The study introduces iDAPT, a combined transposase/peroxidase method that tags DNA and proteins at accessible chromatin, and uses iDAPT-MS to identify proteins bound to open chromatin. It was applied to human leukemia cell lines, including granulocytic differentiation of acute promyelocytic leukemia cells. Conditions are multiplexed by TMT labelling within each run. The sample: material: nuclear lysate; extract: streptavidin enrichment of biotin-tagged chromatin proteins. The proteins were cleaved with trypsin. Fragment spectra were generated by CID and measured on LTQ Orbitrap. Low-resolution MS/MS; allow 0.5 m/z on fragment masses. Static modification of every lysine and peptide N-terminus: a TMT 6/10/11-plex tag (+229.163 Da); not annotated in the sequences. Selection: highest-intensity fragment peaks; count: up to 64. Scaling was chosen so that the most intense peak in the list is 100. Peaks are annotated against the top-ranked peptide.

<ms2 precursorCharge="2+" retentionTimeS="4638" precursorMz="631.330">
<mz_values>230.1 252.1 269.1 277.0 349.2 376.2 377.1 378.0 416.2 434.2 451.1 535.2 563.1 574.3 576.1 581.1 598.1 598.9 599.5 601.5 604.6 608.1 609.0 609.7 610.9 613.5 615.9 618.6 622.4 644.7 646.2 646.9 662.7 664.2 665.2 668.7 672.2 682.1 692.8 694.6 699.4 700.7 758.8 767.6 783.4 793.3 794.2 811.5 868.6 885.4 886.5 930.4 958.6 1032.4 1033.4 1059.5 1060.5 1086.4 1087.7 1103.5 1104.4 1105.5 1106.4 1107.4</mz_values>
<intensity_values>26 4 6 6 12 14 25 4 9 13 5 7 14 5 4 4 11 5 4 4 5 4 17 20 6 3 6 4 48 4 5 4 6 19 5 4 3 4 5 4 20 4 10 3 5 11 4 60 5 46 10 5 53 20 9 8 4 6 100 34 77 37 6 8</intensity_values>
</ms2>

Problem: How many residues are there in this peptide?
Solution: 7 residues long.

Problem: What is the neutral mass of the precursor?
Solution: It comes to 1260.645 Da, via (m/z − 1.00728) × 2.

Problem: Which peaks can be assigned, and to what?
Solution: y3 +FER (451.1), y4 +F (598.1), y5 +T (699.4), y6 +W (885.4), b1 +F (377.1), b2 +W (563.1), b3 +T (664.2), b4 +F (811.5), b5 +F (958.6), b6 +E (1087.7), b3-H2O (646.2), b4-H2O (793.3), a1 (349.2), a2 (535.2), a5 (930.4), a6 (1059.5), y3-NH3 or y6-H2O²⁺ (434.2), parent-H2O²⁺ (622.4), b1 isotope (378.0), b3 isotope (665.2), b4-H2O isotope (794.2), y6 isotope (886.5)

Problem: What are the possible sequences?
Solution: {"FWTFFER": 0.99}

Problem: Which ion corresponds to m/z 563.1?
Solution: m/z 563.1, ion b2, the first 2 residues (FW), charge 1+.

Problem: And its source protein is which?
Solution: Probable ATP-dependent RNA helicase DHX34 (DHX34, Q14147), residues 60 to 66.

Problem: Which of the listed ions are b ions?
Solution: b1, b2, b3, b4, b5 and b6.